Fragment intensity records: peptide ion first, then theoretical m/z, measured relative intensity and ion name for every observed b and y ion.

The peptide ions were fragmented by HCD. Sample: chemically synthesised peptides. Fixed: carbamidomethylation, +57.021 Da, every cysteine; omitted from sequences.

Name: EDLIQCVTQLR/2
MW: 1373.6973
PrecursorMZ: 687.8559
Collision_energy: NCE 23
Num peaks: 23
175.119 128 y1
245.077 127 b2
288.203 182 y2
358.161 540 b3
416.262 147 y3
452.737 152 y7 2+
471.245 255 b4
509.279 119 y8 2+
517.309 367 y4
565.821 130 y9 2+
599.304 109 b5
616.378 166 y5
623.335 12 y10 2+
759.334 45 b6
776.408 581 y6
858.403 75 b7
904.467 999 y7
959.450 38 b8
1017.551 189 y8
1087.509 38 b9
1130.635 21 y9
1200.593 36 b10
1245.662 3 y10

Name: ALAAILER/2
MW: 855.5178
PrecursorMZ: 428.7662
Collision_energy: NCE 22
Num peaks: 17
175.119 19 y1
185.128 429 b2
256.166 183 b3
265.668 18 y4 2+
301.187 4 y5 2+
304.162 44 y2
327.203 94 b4
336.706 51 y6 2+
393.248 40 y7 2+
417.246 174 y3
440.287 29 b5
530.330 231 y4
553.371 5 b6
601.367 311 y5
672.404 999 y6
682.413 3 b7
785.488 13 y7

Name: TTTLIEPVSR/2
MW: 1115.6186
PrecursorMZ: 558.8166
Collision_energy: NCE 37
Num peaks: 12
175.119 65 y1
203.103 151 b2
262.151 42 y2
304.150 61 b3
361.219 12 y3
417.234 30 b4
458.272 941 y4
587.315 639 y5
700.399 999 y6
813.483 450 y7
914.531 583 y8
1015.578 25 y9

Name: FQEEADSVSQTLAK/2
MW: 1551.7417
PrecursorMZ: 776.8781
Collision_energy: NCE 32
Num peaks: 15
147.113 113 y1
218.150 203 y2
276.134 972 b2
331.234 122 y3
405.177 309 b3
432.282 238 y4
534.219 102 b4
560.340 118 y5
647.372 623 y6
746.441 177 y7
833.473 498 y8
948.500 588 y9
1019.537 552 y10
1148.579 427 y11
1277.622 999 y12

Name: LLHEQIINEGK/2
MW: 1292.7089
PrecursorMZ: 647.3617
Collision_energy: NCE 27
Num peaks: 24
147.113 26 y1
204.134 112 y2
227.175 19 b2
333.177 31 y3
364.234 144 b3
447.220 80 y4
481.277 5 b8 2+
493.277 59 b4
534.278 999 y9 2+
545.798 5 b9 2+
560.304 67 y5
574.309 3 b10 2+
590.820 135 y10 2+
621.336 70 b5
673.388 49 y6
734.420 69 b6
801.446 86 y7
847.504 55 b7
930.489 176 y8
961.547 26 b8
1067.548 89 y9
1090.589 51 b9
1147.611 16 b10
1180.632 3 y10

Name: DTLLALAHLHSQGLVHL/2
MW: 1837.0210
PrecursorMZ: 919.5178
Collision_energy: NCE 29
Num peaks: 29
132.102 88 y1
217.082 83 b2
269.161 999 y2
330.166 184 b3
368.229 202 y3
443.250 161 b4
514.287 260 b5
538.335 72 y5
570.817 82 y10 2+
606.336 103 y11 2+
627.371 111 b6
679.365 210 b13 2+
698.396 241 y13 2+
698.408 241 b7
735.907 139 b14 2+
753.425 170 y7
754.938 92 y14 2+
785.441 158 b15 2+
811.480 110 y15 2+
835.467 150 b8
853.970 514 b16 2+
890.484 246 y8
948.551 167 b9
1003.568 147 y9
1085.610 99 b10
1140.627 237 y10
1211.664 182 y11
1324.748 107 y12
1395.786 85 y13

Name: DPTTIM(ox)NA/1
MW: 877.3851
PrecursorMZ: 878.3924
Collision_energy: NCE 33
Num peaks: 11
204.098 83 y2
213.087 197 b2
314.135 299 b3
351.133 999 y3
415.182 517 b4
464.217 181 y4
528.266 295 b5
565.265 45 y5
675.302 208 b6
763.365 27 y7
789.345 25 b7

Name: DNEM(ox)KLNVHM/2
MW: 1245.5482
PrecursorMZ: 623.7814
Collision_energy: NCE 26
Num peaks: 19
150.058 75 y1
230.077 208 b2
287.117 757 y2
359.120 206 b3
386.186 138 y3
444.725 145 y7 2+
500.229 491 y4
506.155 117 b4
509.246 196 y8 2+
549.256 999 b9 2+
566.268 634 y9 2+
613.313 355 y5
634.250 62 b5
741.408 238 y6
747.334 80 b6
861.377 127 b7
888.443 176 y7
960.445 532 b8
1017.486 65 y8

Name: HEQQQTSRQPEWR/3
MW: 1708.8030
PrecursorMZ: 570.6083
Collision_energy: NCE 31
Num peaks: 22
175.119 86 y1
267.109 308 b2
294.150 6 y4 2+
361.198 374 y2
376.670 6 b6 2+
395.167 24 b3
479.746 25 y7 2+
498.236 40 b8 2+
523.226 27 b4
530.270 35 y8 2+
562.266 99 b9 2+
587.294 102 y4
594.299 56 y9 2+
610.792 14 b10 2+
651.284 28 b5
658.329 144 y10 2+
675.313 390 b11 2+
715.352 37 y5
722.358 894 y11 2+
752.332 8 b6
768.353 25 b12 2+
786.879 999 y12 2+

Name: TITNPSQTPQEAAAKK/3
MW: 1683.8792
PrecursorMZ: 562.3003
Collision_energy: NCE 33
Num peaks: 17
147.113 81 y1
215.139 354 b2
316.187 42 b3
417.282 49 y4
421.740 148 y8 2+
430.230 44 b4
488.319 67 y5
579.809 93 y11 2+
617.362 75 y6
628.336 999 y12 2+
685.357 46 y13 2+
735.881 195 y14 2+
842.473 431 y8
943.521 166 y9
1071.579 57 y10
1158.611 57 y11
1255.664 73 y12